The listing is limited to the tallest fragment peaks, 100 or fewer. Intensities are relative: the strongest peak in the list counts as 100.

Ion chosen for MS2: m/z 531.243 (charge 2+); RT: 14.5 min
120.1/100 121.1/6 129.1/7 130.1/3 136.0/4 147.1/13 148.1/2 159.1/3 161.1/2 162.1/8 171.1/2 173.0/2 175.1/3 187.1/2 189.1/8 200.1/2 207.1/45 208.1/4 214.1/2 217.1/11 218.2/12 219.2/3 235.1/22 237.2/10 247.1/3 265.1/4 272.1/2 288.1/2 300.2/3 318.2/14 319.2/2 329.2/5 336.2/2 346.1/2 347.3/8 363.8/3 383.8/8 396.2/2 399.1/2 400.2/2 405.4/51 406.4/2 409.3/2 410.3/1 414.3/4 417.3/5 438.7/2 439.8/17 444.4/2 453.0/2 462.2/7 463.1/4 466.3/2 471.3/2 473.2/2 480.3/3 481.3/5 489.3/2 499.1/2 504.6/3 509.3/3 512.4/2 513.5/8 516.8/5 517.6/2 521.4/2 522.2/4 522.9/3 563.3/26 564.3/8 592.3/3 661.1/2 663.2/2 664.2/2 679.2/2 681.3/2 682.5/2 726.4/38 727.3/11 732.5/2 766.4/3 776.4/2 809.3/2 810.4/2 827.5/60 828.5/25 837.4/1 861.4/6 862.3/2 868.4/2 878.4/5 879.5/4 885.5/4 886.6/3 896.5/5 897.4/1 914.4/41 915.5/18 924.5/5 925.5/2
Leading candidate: FSTYTDEAK
Estimated probability: 0.99
Formula: C47H68N10O18 | Calculated mass: 1060.4713 Da | Intensity explained: 54% | Backbone bonds with an ion: 8 of 8 | Observed mass: 1060.471 Da | Order taken from the database: none
What each peak is:
- 129.1: y1-H2O+
- 136.0: immonium Y
- 147.1: y1+
- 207.1: a2+
- 217.1: b2-H2O+
- 218.2: y2+
- 235.1: b2+
- 318.2: b3-H2O+
- 329.2: y3-H2O+
- 347.3: y3+
- 405.4: y7-H2O++
- 462.2: y4+
- 481.3: b4-H2O+
- 563.3: y5+
- 564.3: y5+ iso1
- 726.4: y6+
- 727.3: y6+ iso1
- 809.3: y7-H2O+
- 827.5: y7+
- 828.5: y7+ iso1
- 896.5: y8-H2O+
- 914.4: y8+

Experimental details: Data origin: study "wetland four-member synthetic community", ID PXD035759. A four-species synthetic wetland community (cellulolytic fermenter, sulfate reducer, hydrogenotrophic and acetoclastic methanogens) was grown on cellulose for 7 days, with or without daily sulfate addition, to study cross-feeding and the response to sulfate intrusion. Conditions of this sample: organism: Ruminiclostridium cellulolyticum + Desulfovibrio vulgaris + Methanospirillum hungatei + Methanosaeta concilii; strain: H10 + Hildenborough + JF-1 + GP6; material: cells (quad-culture cell pellet); medium: modified VM medium with 10 g/L cellulose. The proteins underwent trypsin digestion. Recorded with HCD fragmentation (instrument: LTQ Orbitrap Elite). The fragment scans are low resolution (about ±0.5 m/z).